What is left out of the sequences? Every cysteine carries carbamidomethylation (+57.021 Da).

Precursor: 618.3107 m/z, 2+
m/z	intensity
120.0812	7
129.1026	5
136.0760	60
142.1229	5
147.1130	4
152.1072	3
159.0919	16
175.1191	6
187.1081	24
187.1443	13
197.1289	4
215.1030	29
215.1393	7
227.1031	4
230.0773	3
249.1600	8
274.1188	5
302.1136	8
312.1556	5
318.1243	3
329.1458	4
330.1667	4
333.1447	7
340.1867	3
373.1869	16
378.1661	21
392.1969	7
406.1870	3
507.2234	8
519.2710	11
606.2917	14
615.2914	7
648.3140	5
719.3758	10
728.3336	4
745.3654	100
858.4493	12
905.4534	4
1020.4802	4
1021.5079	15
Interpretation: DVYLPELACR (prob. 0.99)
PTMs: only the fixed ones | Elemental formula: C54H86N14O17S | Calculated mass: 1234.6016 Da | Precursor error: +4.2 ppm | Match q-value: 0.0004 | From protein: Uncharacterized protein LOC116288607 (LOC116288607, A0A6P8HF99) | Protein positions: 206-215 | Observed mass: 1234.607 Da | Cleavage: one end was not made by the enzyme | Order taken from the database: D1-V2, A8-C9
Annotated peaks:
mz,ion
136.0760,immonium Y
175.1191,y1+
187.1081,a2+
215.1030,b2+
227.1031,internal PE
318.1243,y2-NH3+
340.1867,internal LPE
373.1869,y6++
378.1661,b3+
406.1870,y3+
519.2710,y4+
648.3140,y5+
728.3336,y6-NH3+
745.3654,y6+
858.4493,y7+
1021.5079,y8+

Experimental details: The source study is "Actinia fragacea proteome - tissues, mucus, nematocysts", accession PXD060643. This sample is of Actinia fragacea origin. The digest was prepared with trypsin. The fragmentation method was HCD, and the measurements were made on Q Exactive HF.